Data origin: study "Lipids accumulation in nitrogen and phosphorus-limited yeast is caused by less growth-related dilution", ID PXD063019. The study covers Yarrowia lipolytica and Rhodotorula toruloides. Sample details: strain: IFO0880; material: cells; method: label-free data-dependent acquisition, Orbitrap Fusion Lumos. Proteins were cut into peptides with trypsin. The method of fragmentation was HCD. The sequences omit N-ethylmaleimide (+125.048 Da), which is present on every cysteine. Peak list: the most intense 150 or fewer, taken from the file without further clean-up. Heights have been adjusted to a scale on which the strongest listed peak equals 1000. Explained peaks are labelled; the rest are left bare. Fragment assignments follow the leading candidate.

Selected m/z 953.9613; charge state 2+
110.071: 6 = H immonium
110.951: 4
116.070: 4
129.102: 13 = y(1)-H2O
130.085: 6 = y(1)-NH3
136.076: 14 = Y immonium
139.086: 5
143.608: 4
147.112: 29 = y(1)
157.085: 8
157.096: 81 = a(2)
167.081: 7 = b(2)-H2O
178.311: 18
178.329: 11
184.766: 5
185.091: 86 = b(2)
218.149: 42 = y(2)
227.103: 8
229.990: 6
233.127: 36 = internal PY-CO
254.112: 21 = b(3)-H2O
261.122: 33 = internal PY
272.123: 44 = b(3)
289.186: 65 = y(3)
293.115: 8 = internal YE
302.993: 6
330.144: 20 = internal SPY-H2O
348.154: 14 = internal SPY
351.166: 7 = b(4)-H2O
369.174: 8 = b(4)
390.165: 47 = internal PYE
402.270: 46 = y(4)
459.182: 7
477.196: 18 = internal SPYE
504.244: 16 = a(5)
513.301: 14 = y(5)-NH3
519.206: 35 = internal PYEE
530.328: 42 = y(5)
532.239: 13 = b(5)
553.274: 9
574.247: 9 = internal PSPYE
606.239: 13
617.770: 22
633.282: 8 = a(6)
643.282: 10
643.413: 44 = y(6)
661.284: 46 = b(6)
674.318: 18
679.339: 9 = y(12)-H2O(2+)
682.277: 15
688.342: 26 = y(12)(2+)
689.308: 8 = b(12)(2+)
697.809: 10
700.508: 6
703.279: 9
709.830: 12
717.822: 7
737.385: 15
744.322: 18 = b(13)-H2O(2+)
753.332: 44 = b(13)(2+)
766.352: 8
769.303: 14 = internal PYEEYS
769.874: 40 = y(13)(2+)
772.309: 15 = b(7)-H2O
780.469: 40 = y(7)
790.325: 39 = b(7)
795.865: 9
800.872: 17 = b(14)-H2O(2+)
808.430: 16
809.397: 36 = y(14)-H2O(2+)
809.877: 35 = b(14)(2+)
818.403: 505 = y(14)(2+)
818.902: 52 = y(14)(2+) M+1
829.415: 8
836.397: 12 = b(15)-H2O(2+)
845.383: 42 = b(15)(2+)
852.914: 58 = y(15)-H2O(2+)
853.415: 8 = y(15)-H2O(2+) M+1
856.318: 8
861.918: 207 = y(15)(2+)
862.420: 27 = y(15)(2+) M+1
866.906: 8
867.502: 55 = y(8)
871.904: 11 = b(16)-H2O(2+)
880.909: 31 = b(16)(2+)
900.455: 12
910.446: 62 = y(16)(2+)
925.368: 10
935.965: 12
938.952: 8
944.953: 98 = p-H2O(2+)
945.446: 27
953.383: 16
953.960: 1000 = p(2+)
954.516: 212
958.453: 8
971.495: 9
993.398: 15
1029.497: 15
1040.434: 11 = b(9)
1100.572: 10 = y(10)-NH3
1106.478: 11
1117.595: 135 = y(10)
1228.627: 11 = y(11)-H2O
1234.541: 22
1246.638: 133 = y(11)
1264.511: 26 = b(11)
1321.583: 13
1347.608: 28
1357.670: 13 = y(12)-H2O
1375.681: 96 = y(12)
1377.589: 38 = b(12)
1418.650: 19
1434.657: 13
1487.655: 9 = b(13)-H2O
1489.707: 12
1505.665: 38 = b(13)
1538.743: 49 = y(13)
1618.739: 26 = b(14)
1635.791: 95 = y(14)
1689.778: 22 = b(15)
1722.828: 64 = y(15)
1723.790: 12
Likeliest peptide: SPSPYEEYSSHLQLAAK
Certainty: 99%
Molecular formula: C85H127N21O29; Monoisotopic mass: 1905.9109 Da; Precursor error: -1.5 ppm; Explained intensity: 85%; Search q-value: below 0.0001; Taxon: Rhodotorula toruloides; Measured neutral mass: 1905.908 Da; Peptide ends: one end was not made by the enzyme; Order not fixed by the main ion series: Y8-S9